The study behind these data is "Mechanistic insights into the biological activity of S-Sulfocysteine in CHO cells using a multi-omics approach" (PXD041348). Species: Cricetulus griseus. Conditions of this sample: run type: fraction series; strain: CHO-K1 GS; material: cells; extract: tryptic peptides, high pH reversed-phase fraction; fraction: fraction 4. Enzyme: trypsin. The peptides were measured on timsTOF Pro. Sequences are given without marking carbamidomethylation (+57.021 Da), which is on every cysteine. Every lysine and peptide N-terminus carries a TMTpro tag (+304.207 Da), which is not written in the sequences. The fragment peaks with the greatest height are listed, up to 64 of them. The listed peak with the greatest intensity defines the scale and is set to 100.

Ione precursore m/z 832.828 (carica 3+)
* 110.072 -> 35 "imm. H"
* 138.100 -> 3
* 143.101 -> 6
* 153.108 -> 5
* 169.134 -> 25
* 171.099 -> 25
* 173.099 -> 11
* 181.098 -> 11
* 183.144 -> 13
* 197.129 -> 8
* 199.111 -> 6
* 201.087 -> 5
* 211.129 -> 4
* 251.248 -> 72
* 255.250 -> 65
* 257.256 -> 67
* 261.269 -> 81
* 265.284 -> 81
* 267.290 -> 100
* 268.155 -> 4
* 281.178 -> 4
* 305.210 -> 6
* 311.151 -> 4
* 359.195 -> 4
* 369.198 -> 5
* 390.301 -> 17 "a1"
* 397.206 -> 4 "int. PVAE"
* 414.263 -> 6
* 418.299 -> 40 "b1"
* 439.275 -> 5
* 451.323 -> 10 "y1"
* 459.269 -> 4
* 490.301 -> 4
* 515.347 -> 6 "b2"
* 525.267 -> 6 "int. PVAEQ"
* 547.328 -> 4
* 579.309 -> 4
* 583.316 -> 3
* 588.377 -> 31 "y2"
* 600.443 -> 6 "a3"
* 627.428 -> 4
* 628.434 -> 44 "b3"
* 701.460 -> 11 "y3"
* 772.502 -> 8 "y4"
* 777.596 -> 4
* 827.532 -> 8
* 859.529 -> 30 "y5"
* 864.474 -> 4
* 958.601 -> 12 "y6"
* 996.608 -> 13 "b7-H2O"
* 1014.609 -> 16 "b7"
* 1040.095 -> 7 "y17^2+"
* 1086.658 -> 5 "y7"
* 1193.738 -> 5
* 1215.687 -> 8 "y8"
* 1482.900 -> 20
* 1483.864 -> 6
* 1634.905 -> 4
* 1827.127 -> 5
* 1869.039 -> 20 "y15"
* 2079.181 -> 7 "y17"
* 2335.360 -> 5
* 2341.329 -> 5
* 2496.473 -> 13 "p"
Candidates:
1) IPLPTSTPVAEQVSALHK (99%)
Matched intensity: 33%; Bond coverage: 12 of 17; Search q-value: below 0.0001; Protein: Beta-ureidopropionase (Upb1, A0A9J7F841); Protein positions: 81-98; Observed mass: 2495.462 Da